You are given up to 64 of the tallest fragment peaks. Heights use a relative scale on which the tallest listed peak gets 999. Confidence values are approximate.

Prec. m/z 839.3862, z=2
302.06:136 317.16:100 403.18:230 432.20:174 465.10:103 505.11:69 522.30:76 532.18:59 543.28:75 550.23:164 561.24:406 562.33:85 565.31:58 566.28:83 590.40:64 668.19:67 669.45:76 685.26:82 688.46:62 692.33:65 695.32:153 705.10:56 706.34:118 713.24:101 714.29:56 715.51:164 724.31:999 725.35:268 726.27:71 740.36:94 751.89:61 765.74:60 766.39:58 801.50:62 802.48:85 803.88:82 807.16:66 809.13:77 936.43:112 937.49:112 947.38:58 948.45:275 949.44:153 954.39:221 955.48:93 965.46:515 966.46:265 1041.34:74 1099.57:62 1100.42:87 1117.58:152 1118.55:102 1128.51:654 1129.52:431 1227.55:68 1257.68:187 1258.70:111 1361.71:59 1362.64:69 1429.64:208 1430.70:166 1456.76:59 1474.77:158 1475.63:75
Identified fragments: 317.16 is y(3) | 432.20 is y(4) | 561.24 is y(5) | 724.31 is y(6) | 965.46 is y(8) | 1128.51 is y(9) | 1257.68 is y(10) | 1429.64 is y(11) | 715.51 is y(11)++ | 765.74 is y(12)++ | 550.23 is b(4) | 713.24 is b(5) | 954.39 is b(7) | 1117.58 is b(8) | 1361.71 is b(10) | 543.28 is y(5)-H2O | 947.38 is y(8)-H2O | 948.45 is y(8)-NH3 | 403.18 is b(3)-H2O | 532.18 is b(4)-H2O | 695.32 is b(5)-H2O | 936.43 is b(7)-H2O | 1099.57 is b(8)-H2O | 1100.42 is b(8)-NH3 | 522.30 is a(4) | 685.26 is a(5) | 706.34 is y(6)-H2O or y(11)-H2O++ | 562.33 is y(5) M+1 | 714.29 is b(5) M+1 | 725.35 is y(6) M+1 | 949.44 is y(8)-NH3 M+1 | 955.48 is b(7) M+1 | 966.46 is y(8) M+1 | 1118.55 is b(8) M+1 | 1129.52 is y(9) M+1 | 1258.70 is y(10) M+1 | 1430.70 is y(11) M+1
Candidate: FTD(cam)EYQLYEDIGK
Certainty: 85%
Theoretical neutral mass: 1676.7570 Da; Error: +0.5 ppm; Share of listed intensity explained: 78%; Cleavages seen: 9 of 12; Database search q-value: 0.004; Observed mass: 1676.758 Da

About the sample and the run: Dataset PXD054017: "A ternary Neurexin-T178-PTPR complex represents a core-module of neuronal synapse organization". The study's record names Mus musculus and Rattus norvegicus. The sample: material: brain membrane fraction; treatment: affinity purification with anti-NRX1-3; method: Orbitrap Elite, CID top10. The proteins underwent trypsin digestion. Fragments were measured at unit resolution, so match them within 0.5 m/z.